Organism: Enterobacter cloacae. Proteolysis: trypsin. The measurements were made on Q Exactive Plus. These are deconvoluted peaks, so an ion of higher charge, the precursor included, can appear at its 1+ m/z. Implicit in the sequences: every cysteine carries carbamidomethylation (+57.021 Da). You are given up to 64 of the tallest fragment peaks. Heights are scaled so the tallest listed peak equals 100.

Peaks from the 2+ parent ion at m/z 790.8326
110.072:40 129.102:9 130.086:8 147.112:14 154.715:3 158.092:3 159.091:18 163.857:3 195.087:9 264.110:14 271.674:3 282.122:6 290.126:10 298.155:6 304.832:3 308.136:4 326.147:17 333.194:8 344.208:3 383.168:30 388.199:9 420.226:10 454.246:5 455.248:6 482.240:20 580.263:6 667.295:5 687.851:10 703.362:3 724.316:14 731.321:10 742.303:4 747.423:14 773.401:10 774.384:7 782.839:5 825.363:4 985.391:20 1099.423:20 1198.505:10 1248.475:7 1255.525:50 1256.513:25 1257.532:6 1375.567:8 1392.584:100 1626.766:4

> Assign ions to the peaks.
m/z 147.112: y1 +K
m/z 333.194: y2 +W
m/z 420.226: y3 +S
m/z 580.263: y4 +C
m/z 667.295: y5 +S
m/z 724.316: y6 +G
m/z 825.363: y7 +T
m/z 985.391: y8 +C
m/z 1099.423: y9 +N
m/z 1198.505: y10 +V
m/z 1255.525: y11 +G
m/z 1392.584: y12 +H
m/z 326.147: b3 +STH
m/z 383.168: b4 +G
m/z 482.240: b5 +V
m/z 1248.475: b12
m/z 129.102: y1-H2O
m/z 130.086: y1-NH3
m/z 1375.567: y12-NH3
m/z 308.136: b3-H2O
m/z 298.155: a3
m/z 454.246: a5
m/z 195.087: int. HG
m/z 110.072: imm H
m/z 159.091: imm W

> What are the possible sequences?
STHGVNCTGSCSWK
How sure: 99%

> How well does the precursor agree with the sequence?
The calculated m/z comes out at 790.8327, for an error of -0.1 ppm.

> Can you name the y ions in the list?
y1, y2, y3, y4, y5, y6, y7, y8, y9, y10, y11 and y12.

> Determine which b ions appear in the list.
b3, b4, b5 and b12.

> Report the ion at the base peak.
The annotation at m/z 1392.584 is y12, which stands for the last 12 residues (HGVNCTGSCSWK), charge 1+.